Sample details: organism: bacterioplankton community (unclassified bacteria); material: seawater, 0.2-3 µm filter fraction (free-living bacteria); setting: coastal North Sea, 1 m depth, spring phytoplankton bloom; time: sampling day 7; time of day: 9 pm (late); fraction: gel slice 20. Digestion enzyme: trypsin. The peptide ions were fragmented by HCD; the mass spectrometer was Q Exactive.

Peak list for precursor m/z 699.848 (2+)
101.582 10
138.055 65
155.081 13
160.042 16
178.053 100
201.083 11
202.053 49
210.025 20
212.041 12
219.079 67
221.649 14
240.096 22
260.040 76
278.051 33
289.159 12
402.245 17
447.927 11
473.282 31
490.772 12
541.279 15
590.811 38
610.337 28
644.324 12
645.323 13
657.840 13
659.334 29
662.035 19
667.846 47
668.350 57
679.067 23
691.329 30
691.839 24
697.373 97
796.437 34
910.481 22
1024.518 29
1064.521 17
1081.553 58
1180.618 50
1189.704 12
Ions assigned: 289.16 [y2]; 402.25 [y3]; 473.28 [y4]; 610.34 [y5]; 697.37 [y6]; 796.44 [y7]; 910.48 [y8]; 1024.52 [y9]; 1081.55 [y10]; 541.28 [y10++]; 1180.62 [y11]; 590.81 [y11++]; 219.08 [b2]; 1064.52 [y10-NH3]; 155.08 [b2-CH4SO]; 667.85 [precursor-CH4SO++]; 691.33 [precursor-NH3++]; 668.35 [precursor-CH4SO++ iso1]
Sequence: AM(ox)VGNNVSHALNR - very strong
Modifications: oxidation on M2 | Elemental formula: C56H95N21O19S | Matched intensity: 53% | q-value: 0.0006 | Order taken from the database: A1-M2, N12-R13